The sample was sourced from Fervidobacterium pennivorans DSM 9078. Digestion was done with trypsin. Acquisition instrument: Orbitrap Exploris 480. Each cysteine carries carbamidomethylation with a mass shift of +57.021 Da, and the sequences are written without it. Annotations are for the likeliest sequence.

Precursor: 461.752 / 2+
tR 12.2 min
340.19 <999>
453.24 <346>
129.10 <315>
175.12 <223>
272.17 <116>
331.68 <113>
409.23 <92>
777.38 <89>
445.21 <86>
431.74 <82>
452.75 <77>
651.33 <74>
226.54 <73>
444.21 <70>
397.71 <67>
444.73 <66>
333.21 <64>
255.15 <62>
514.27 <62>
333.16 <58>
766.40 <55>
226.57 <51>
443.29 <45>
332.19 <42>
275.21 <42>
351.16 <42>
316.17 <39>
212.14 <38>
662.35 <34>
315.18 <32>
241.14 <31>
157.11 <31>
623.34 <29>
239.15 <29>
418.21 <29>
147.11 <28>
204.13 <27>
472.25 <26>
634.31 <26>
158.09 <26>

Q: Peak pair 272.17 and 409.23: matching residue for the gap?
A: Gap 137.06: histidine (H), residue mass 137.06.

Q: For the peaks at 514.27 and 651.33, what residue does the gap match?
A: The gap is 137.06, which matches histidine (H), residue mass 137.06.

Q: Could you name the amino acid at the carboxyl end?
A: Arginine, R.

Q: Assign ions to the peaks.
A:
- y1 +R, 175.12
- y2 +P, 272.17
- y3 +H, 409.23
- y5^2+ +NR, 340.19
- y6^2+ +D, 397.71
- b4, 514.27
- b5 +H, 651.33
- y1-H2O, 157.11
- y1-NH3, 158.09
- y2-NH3, 255.15
- y5-NH3, 662.35
- y5-NH3^2+, 331.68
- y6-NH3, 777.38
- b5-NH3, 634.31
- a5, 623.34
- precursor-H2O^2+, 452.75
- precursor-NH3^2+, 453.24

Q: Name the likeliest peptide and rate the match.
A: KDNRHPR (prob. 0.99)

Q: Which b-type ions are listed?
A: b4 and b5.

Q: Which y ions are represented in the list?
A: y1, y2, y3, y5 and y6.

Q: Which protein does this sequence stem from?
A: nicotinate phosphoribosyltransferase (Ferpe_1087, H9UCE9), residues 43 to 49.

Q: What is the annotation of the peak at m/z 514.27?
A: m/z 514.27 represents b4, namely the first 4 residues (KDNR), charge 1+.